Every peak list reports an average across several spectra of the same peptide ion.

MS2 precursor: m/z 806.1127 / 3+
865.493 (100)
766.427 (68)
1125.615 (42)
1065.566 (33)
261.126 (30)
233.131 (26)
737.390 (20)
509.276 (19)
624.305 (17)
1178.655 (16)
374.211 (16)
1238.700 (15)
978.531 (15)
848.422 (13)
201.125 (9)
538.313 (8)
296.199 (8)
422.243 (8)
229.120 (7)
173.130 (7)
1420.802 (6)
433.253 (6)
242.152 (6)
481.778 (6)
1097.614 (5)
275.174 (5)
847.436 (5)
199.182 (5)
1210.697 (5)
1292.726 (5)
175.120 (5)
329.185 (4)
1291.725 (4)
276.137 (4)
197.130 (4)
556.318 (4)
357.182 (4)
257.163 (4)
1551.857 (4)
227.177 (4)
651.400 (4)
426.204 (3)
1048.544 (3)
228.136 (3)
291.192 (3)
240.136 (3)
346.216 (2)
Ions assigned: {"275.174": "y2", "422.243": "y3", "509.276": "y4", "624.305": "y5", "737.390": "y6", "978.531": "y8", "1065.566": "y9", "1178.655": "y10", "1291.725": "y11", "538.313": "b4", "651.400": "b5", "766.427": "b6", "865.493": "b7", "433.253": "b7(2+)", "481.778": "b8(2+)", "1125.615": "b9", "1238.700": "b10", "257.163": "y2-18", "847.436": "y7-18", "848.422": "y7-17", "1048.544": "y9-17", "1420.802": "b12-18", "1097.614": "a9", "1210.697": "a10", "173.130": "internal LS-28", "197.130": "internal VP", "199.182": "internal LL-28", "201.125": "internal LS", "227.177": "internal LL", "228.136": "internal QV", "229.120": "internal LD", "233.131": "internal PY-28", "242.152": "internal IQ", "261.126": "internal PY", "276.137": "internal FQ", "329.185": "internal SIQ", "357.182": "internal QLD", "374.211": "internal PYL", "1292.726": "y11 isotope"}
Candidate peptides:
1) [Carbamidomethyl]-RPQVLDVPYLLSIQLDSFQK, near certain
Mods: carbamidomethylation on the N-terminus | Calculated mass: 2415.3162 Da | Share of listed intensity explained: 95% | Source protein: DNA-directed RNA polymerase subunit beta (rpoB, P0A8V2) | Position in protein: 18-37 | Organism: Escherichia coli | Order not fixed by the main ion series: R1-V4, I13-Q14, Q19-K20

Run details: The sample was sourced from Escherichia coli. MS/MS fragmentation: HCD.